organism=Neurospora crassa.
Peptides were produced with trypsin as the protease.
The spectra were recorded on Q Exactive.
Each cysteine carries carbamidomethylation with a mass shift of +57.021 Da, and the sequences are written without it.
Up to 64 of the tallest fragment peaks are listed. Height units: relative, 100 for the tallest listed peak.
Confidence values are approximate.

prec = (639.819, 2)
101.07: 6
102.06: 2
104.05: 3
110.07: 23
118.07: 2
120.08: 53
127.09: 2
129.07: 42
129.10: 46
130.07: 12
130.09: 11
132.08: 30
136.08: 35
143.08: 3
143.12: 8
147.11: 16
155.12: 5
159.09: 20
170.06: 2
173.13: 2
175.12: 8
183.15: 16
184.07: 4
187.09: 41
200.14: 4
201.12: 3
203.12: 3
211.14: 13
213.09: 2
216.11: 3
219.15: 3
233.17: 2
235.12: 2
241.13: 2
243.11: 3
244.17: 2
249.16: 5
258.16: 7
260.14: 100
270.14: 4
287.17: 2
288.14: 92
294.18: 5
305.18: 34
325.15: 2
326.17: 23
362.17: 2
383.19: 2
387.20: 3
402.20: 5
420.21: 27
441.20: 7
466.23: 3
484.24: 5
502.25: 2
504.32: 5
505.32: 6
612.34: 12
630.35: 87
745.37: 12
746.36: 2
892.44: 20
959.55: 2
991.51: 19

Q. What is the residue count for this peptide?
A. 11 residues.

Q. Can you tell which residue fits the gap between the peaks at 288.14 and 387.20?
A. Gap 99.06: valine (V), residue mass 99.07.

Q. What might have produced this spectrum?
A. TWVFDPIDGTK
Estimated probability: 99%
Competing matches: n/a

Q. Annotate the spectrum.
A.
260.14 a2
288.14 b2
630.35 y6
120.08 imm. F
129.10 y1-18
305.18 y3
420.21 y4
326.17 int(DPI)
892.44 y8
159.09 imm. W
991.51 y9
147.11 y1
183.15 int(PI-28)
211.14 int(PI)
612.34 y6-18
745.37 y7
130.09 y1-17
441.20 int(DPID)
484.24 int(PIDGT)
402.20 y4-18
387.20 b3
383.19 int(PIDG)
362.17 int(VFD)
213.09 int(DP)
287.17 y3-18

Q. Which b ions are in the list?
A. b2 and b3.

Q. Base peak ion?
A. That's a2 at m/z 260.14, in other words the first 2 residues (TW), charge 1+, minus CO.

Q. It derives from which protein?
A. 3'(2'),5'-bisphosphate nucleotidase (NCU05342, Q1K8M2), residues 149 to 159.